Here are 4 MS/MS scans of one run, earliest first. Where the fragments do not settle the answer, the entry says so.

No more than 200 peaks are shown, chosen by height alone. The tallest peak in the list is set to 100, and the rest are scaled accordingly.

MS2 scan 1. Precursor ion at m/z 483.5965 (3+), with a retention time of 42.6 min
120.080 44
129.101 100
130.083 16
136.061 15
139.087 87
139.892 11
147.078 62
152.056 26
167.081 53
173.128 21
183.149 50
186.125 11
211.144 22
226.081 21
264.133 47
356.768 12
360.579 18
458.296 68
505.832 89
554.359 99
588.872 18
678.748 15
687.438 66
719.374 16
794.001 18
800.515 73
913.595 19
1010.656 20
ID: SSS(ph)PPILTKPTLK (confidence 90%) / S(ph)SSPPILTKPTLK (confidence 5%) / SS(ph)SPPILTKPTLK (confidence 5%)
Same sequence; the site is what is uncertain.
Molecular formula: C62H110N15O22P; Theoretical neutral mass: 1447.7687 Da; Precursor error: -0.7 ppm; Bond coverage: 6 of 12; Protein: Histone acetyltransferase KAT6A (KAT6A, Q92794); Residues: 999-1011; Taxon: Homo sapiens
Peak labels (first sequence): 458.30 (y4) | 687.44 (y6 +TK) | 800.52 (y7 +L) | 913.60 (y8 +I) | 1010.66 (y9 +P) | 505.83 (y9^2) | 554.36 (y10^2 +P) | 129.10 (y1-H2O) | 130.08 (y1-NH3) | 588.87 (y11-H3PO4^2) | 147.08 (a2) | 183.15 (int(PI-CO)) | 211.14 (int(PI))

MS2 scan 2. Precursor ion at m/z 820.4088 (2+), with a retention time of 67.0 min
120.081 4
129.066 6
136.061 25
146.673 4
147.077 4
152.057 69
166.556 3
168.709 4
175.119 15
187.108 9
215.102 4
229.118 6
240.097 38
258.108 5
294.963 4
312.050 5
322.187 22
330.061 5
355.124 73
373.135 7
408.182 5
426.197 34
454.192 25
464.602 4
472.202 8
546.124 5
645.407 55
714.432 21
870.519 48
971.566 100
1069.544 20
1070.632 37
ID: EQDVVTGVS(ph)PLLFR (confidence 99%)
Molecular formula: C70H115N18O25P; Theoretical neutral mass: 1638.8018 Da; Precursor error: +0.7 ppm; Bond coverage: 7 of 13; Protein: Microtubule-associated serine/threonine-protein kinase 2 (MAST2, Q6P0Q8); Residues: 58-71; Taxon: Homo sapiens
Peak labels: 175.12 (y1 +R) | 322.19 (y2 +F) | 645.41 (y5 +PLL) | 1069.54 (y9) | 258.11 (b2 +EQ) | 373.14 (b3 +D) | 472.20 (b4 +V) | 714.43 (y6-H3PO4) | 870.52 (y8-H3PO4) | 971.57 (y9-H3PO4) | 1070.63 (y10-H3PO4) | 240.10 (b2-H2O) | 355.12 (b3-H2O) | 454.19 (b4-H2O) | 187.11 (int(DV-CO)) | 215.10 (int(DV)) | 120.08 (F immonium)

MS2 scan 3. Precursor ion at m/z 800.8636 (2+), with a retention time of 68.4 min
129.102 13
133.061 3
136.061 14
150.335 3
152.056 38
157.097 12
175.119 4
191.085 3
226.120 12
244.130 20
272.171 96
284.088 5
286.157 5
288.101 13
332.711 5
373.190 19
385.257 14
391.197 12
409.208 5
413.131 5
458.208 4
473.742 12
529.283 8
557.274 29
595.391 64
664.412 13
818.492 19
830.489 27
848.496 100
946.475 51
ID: GVSMS(ph)LPSS(ph)PLLPR (confidence 85%) / GVS(ph)MSLPSS(ph)PLLPR (confidence 10%)
Same sequence; the site is what is uncertain.
Molecular formula: C63H111N17O25P2S; Theoretical neutral mass: 1599.7133 Da; Precursor error: -0.4 ppm; Bond coverage: 7 of 13; Protein: Protein TANC1 (TANC1, Q9C0D5); Residues: 59-72; Taxon: Homo sapiens
Peak labels (first sequence): 175.12 (y1 +R) | 272.17 (y2 +P) | 385.26 (y3 +L) | 595.39 (y5 +PL) | 946.48 (y8 +PSS(ph)) | 473.74 (y8^2) | 157.10 (b2 +GV) | 244.13 (b3 +S) | 664.41 (y6-H3PO4) | 848.50 (y8-H3PO4) | 226.12 (b3-H2O) | 557.27 (b6-H3PO4) | 129.10 (a2)

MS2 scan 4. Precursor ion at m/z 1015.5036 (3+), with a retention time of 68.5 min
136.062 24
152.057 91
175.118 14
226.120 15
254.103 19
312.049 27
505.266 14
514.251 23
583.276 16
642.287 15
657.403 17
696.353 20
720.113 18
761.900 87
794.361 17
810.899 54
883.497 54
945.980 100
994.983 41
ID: ALEEALSIQTPPSSPPTAFGS(ph)PEGAGALLR (confidence 55%)
Peak labels: 175.12 (y1 +R) | 657.40 (y7) | 883.50 (y9 +PE) | 810.90 (y16^2) | 994.98 (y20^2) | 514.25 (b5) | 761.90 (y16-H3PO4^2) | 945.98 (y20-H3PO4^2) | 696.35 (b7-H2O)

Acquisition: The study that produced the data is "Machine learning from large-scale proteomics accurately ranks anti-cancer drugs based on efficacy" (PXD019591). Species of origin: Homo sapiens. Sample conditions: material: cancer cell line. Cleaved with trypsin. Mass spectrometer used: Q Exactive Plus.